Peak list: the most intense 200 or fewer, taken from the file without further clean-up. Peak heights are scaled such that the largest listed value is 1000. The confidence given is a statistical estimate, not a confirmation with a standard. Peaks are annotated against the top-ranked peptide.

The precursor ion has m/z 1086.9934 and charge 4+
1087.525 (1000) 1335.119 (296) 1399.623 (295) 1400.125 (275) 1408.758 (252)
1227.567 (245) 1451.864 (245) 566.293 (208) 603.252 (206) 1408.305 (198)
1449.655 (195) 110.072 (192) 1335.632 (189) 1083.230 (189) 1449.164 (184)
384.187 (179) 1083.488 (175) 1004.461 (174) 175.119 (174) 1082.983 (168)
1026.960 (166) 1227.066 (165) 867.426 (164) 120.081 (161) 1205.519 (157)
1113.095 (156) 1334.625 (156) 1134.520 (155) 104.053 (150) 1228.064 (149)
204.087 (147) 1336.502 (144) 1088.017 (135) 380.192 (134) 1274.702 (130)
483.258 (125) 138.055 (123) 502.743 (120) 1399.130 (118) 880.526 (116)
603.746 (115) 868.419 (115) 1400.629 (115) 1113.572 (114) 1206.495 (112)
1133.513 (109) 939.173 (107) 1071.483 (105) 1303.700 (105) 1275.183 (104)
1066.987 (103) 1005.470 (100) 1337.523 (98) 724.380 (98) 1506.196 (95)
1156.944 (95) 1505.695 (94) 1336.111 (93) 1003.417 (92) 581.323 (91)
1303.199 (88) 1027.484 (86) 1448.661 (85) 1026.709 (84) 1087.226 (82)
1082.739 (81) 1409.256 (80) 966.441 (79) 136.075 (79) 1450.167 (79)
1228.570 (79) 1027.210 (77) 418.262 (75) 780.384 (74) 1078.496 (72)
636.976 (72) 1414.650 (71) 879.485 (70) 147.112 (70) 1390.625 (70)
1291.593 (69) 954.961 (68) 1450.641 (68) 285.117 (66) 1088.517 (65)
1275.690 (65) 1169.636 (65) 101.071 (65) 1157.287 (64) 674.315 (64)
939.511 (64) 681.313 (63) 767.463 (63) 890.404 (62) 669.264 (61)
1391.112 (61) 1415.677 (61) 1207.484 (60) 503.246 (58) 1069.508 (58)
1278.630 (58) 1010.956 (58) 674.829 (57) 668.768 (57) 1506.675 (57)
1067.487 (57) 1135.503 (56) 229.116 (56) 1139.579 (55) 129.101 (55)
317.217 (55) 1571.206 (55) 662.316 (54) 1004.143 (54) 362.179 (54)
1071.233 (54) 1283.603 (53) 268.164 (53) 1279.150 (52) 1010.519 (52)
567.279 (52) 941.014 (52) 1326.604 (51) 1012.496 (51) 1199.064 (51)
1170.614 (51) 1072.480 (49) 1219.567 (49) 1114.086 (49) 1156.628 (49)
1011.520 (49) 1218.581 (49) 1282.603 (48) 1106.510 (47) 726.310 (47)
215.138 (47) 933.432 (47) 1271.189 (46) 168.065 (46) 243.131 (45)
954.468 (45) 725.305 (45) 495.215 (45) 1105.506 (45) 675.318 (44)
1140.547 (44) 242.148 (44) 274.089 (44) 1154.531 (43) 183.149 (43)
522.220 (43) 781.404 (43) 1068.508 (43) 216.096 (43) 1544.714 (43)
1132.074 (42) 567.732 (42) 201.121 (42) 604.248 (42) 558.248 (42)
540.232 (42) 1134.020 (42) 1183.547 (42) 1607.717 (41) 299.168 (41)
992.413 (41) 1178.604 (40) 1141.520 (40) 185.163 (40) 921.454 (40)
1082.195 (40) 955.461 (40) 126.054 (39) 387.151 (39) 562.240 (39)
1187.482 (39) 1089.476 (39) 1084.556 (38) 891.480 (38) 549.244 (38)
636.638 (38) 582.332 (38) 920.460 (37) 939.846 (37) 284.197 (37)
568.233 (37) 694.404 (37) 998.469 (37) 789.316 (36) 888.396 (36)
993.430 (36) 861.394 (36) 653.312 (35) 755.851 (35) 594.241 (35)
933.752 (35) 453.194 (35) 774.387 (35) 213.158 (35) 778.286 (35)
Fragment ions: 175.119 y1 +R, 566.293 y4 +YVE, 681.313 y5 +D, 780.384 y6 +V, 867.426 y7 +S, 1004.461 y8 +H, 502.743 y8^2+, 1133.513 y9 +E, 954.468 y15^2+, 636.638 y15^3+, 1068.508 y17^2+ +ID, 1227.066 y20^2+ +GEM, 1334.625 y22^2+ +SQ, 1399.130 y23^2+ +E, 1448.661 y24^2+ +V, 243.131 b2 +EL, 380.192 b3 +H, 495.215 b4 +D, 789.316 b6 +M[Oxidation]F, 888.396 b7 +V, 1003.417 b8 +D, 567.732 b9^2+ +M, 1205.519 b10 +A, 603.252 b10^2+, 668.768 b11^2+ +M, 725.305 b12^2+ +L, 1071.483 b27^3+, 558.248 y9-H2O^2+, 1218.581 y20-NH3^2+, 1282.603 y21-NH3^2+, 1390.625 y23-NH3^2+, 362.179 b3-H2O, 1187.482 b10-H2O, 594.241 b10-H2O^2+, 215.138 a2, 1082.739 parent-NH3^4+, 101.071 immonium Q, 104.053 immonium M, 110.072 immonium H, 120.081 immonium F, 136.075 immonium Y, 503.246 y8^2+ isotope, 568.233 b9^2+ isotope, 636.976 y15^3+ isotope, 669.264 b11^2+ isotope, 1005.470 y8 isotope, 1082.983 parent-NH3^4+ isotope, 1083.230 parent-NH3^4+ 2nd isotope, 1083.488 parent-NH3^4+ 3rd isotope, 1227.567 y20^2+ isotope, 1228.064 y20^2+ 2nd isotope, 1228.570 y20^2+ 3rd isotope, 1335.119 y22^2+ isotope, 1335.632 y22^2+ 2nd isotope, 1399.623 y23^2+ isotope, 1400.125 y23^2+ 2nd isotope, 1400.629 y23^2+ 3rd isotope, 1449.164 y24^2+ isotope, 1449.655 y24^2+ 2nd isotope, 1450.167 y24^2+ 3rd isotope
Call: ELHDM[Oxidation]FVDMAMLVESQGEMIDRIEYNVEHSVDYVER
Confidence: 0.80
Next best: ELHDMFVDM[Oxidation]AMLVESQGEMIDRIEYNVEHSVDYVER, 0.05; another sequence or form, 0.15
Same sequence; the site is what is uncertain.
Neutral mass: 4343.944 Da

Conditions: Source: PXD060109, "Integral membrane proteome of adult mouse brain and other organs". Material from Mus musculus was analysed. Recorded for this sample: genotype: wild type; material: forebrain; extract: integral membrane fraction (carbonate-extracted); time: adult. The protease used was trypsin.